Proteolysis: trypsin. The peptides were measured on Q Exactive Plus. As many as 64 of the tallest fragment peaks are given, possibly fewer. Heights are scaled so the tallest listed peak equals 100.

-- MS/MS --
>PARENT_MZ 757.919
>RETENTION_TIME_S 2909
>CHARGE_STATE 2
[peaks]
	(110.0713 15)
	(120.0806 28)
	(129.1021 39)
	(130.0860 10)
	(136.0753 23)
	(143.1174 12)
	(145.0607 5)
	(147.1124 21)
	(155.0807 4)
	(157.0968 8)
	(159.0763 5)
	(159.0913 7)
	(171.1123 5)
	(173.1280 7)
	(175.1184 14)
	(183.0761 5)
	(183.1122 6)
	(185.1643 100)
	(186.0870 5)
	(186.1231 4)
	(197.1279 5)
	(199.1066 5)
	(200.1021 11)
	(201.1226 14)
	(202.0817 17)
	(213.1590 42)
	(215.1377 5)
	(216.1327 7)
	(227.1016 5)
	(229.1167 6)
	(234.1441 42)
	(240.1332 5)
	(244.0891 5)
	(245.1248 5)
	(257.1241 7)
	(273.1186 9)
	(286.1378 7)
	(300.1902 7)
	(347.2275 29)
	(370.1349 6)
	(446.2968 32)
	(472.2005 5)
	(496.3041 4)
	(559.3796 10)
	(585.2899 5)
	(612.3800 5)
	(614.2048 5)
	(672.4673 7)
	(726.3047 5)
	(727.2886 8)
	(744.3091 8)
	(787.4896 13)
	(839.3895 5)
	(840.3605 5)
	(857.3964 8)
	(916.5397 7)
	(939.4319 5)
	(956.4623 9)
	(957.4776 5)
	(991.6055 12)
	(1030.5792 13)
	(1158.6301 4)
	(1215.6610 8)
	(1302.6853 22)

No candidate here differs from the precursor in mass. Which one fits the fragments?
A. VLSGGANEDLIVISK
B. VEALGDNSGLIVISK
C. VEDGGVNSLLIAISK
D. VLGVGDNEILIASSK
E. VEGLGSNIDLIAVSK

Answer: A

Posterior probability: 90%
Labelled peaks: 129.1021 (y1-H2O) | 130.0860 (y1-NH3) | 145.0607 (internal SG) | 147.1124 (y1) | 173.1280 (internal LS-CO) | 183.1122 (internal LS-H2O) | 185.1643 (a2) | 186.0870 (internal AN) | 201.1226 (internal LS) | 202.0817 (internal SGG) | 213.1590 (b2) | 216.1327 (y2-H2O) | 229.1167 (internal DL) | 234.1441 (y2) | 273.1186 (internal SGGA) | 300.1902 (b3) | 347.2275 (y3) | 446.2968 (y4) | 472.2005 (internal NEDL) | 559.3796 (y5) | 672.4673 (y6) | 787.4896 (y7) | 916.5397 (y8) | 939.4319 (b10-NH3) | 956.4623 (b10) | 1030.5792 (y9) | 1158.6301 (y11) | 1215.6610 (y12) | 1302.6853 (y13)